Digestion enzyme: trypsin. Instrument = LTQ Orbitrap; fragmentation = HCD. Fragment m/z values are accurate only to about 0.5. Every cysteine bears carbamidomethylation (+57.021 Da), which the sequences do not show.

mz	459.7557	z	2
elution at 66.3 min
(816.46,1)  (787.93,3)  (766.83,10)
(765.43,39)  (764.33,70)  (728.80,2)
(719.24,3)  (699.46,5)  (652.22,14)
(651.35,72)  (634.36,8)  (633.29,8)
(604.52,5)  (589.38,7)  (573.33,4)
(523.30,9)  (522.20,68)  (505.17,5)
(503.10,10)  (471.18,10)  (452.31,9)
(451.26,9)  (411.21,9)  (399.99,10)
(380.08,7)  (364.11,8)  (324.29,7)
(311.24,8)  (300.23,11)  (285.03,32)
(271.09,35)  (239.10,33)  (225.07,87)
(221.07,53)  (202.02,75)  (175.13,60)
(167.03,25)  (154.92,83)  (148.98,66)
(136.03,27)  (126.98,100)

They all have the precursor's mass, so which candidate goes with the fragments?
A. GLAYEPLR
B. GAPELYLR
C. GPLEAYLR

(C)
Matched b and y ions per candidate: 1 for A, 2 for B and 6 for C.

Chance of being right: 0.99
Assigned peaks: 175.13: y1; 451.26: y3; 522.20: y4; 651.35: y5; 764.33: y6; 154.92: b2; 505.17: y4-NH3; 633.29: y5-H2O; 634.36: y5-NH3; 126.98: a2; 136.03: Y immonium; 523.30: y4 isotope; 652.22: y5 isotope; 765.43: y6 isotope